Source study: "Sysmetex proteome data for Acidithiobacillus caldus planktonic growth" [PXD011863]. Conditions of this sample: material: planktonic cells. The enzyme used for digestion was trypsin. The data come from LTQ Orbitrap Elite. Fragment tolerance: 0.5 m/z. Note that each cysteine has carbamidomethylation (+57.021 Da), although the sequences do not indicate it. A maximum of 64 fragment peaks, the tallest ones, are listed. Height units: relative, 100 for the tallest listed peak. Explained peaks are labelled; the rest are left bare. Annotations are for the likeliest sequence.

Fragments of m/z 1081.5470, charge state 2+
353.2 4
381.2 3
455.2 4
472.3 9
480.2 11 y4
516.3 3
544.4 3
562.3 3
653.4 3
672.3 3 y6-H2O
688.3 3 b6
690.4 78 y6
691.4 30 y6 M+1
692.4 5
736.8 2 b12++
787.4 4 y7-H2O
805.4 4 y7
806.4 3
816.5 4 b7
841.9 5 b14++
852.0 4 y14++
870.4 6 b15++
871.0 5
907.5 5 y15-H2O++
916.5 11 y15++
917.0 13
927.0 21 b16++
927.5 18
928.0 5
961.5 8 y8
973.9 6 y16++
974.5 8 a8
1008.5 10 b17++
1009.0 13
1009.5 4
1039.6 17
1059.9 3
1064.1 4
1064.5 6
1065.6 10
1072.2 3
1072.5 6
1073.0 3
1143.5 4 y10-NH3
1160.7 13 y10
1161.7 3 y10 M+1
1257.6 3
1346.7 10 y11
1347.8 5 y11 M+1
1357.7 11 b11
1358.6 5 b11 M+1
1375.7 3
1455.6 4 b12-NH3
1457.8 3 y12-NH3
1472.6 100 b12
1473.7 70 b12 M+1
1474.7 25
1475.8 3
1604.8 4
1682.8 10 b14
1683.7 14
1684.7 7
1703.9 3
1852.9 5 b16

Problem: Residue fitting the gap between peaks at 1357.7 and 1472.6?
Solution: The distance between the peaks is 114.9, which fits the residue mass of aspartate (D), 115.0.

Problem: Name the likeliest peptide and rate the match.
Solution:
1) SKDEVEQWAQRDPIGIYK: 0.99

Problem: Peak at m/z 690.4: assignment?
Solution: The peak at m/z 690.4 belongs to y6, i.e. the last 6 residues (PIGIYK), charge 1+.

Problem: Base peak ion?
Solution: m/z 1472.6 is identified as b12, representing the first 12 residues (SKDEVEQWAQRD), charge 1+.